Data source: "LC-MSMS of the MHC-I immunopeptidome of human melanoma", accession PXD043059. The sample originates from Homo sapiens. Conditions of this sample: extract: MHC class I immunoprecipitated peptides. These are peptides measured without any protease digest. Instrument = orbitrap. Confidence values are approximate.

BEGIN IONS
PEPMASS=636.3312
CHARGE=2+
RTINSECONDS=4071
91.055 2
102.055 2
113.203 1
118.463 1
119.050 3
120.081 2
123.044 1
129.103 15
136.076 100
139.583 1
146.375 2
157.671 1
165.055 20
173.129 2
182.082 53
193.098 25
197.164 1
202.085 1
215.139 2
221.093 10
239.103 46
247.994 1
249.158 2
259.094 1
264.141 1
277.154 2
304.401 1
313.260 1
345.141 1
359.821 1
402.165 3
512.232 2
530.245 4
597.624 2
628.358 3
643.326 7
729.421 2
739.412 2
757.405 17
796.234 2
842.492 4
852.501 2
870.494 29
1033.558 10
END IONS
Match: KVLGTEELYGY - 0.99
Theoretical neutral mass: 1270.6445 Da
Error: +2.6 ppm
Cleavages seen: 4 of 10
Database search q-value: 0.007
Source protein: Casein kinase II subunit alpha' (CSNK2A2, P19784)
Protein positions: 248-258
Precursor neutral mass: 1270.648 Da
Fragment assignments: 182.082 is y1; 239.103 is y2; 402.165 is y3; 757.405 is b7; 870.494 is b8; 1033.558 is b9; 221.093 is y2-H2O; 313.260 is a3; 249.158 is int. LY-CO; 259.094 is int. EE; 277.154 is int. LY; 102.055 is E immonium; 136.076 is Y immonium